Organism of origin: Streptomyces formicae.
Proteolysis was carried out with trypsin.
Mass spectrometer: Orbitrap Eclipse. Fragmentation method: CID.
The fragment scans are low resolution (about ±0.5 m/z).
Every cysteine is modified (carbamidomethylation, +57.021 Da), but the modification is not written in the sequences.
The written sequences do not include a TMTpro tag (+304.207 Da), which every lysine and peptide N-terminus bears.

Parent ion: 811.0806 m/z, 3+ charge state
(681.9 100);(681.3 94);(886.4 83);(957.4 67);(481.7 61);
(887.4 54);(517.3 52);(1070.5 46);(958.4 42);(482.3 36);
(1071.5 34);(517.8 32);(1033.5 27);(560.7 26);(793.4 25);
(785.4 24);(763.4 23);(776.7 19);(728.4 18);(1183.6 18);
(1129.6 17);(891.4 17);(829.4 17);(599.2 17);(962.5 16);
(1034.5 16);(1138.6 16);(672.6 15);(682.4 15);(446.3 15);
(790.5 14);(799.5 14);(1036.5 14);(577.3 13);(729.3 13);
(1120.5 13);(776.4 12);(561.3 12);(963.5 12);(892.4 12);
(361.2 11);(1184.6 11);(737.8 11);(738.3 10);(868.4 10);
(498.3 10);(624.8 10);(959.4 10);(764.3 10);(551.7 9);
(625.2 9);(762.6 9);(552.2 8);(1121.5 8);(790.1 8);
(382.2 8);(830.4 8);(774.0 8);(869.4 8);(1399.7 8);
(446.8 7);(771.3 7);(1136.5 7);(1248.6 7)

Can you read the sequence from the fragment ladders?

With a charge of 3+, the precursor at m/z 811.0806 amounts to 2430.220 Da as a neutral molecule.

y series (read from the C-terminus; start 19.018, water plus a proton):
y ion 361.2: +342.2 = possibly R + W
y ion 498.3: +137.1 = H
y ion 599.2: +100.9 = T
y ion 728.4: +129.2 = E
y ion 829.4: +101.0 = T
y ion 886.4: +57.0 = G
y ion 957.4: +71.0 = A
y ion 1070.5: +113.1 = L/I
y ion 1183.6: +113.1 = L/I
MH+ - last y ion: 1247.6 = a gap (residues unknown)

Start at 1.007 (a proton) and follow the b series from the N-terminus:
b ion 577.3: +576.3 = a gap (residues unknown)
b ion 763.4: +186.1 = W
b ion 891.4: +128.0 = Q
b ion 962.5: +71.1 = A
b ion 1033.5: +71.0 = A
b ion 1248.6: +215.1 = possibly N + T, or Q + S

Putting the steps together: [576.3 Da]WQAA[215.1 Da]LLAGTETH[342.2 Da]. This is not a full sequence. L stands for leucine or isoleucine, which have the same mass.

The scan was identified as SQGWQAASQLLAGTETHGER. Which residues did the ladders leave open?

Gap 576.3 -> (tmtpro)-SQG (576.319)
Gap 215.1 -> SQ (215.091)
Gap 342.2 -> GER (342.165)
Its calculated mass is 2430.221 Da, and the precursor gives 2430.220.

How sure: 99%
Interpreted peaks: 361.2 is y3 +GER, 498.3 is y4 +H, 599.2 is y5 +T, 728.4 is y6 +E, 829.4 is y7 +T, 886.4 is y8 +G, 957.4 is y9 +A, 1070.5 is y10 +L, 1183.6 is y11 +L, 771.3 is y15²⁺, 577.3 is b3 +SQG, 763.4 is b4 +W, 891.4 is b5 +Q, 962.5 is b6 +A, 481.7 is b6²⁺, 1033.5 is b7 +A, 517.3 is b7²⁺, 1248.6 is b9 +SQ, 681.3 is b10²⁺ +L, 737.8 is b11²⁺ +L, 1036.5 is b17²⁺, 1129.6 is b19²⁺ +GE, 868.4 is y8-H2O, 764.3 is b4 isotope, 830.4 is y7 isotope, 887.4 is y8 isotope, 892.4 is b5 isotope, 958.4 is y9 isotope, 963.5 is b6 isotope, 1034.5 is b7 isotope, 1071.5 is y10 isotope, 1184.6 is y11 isotope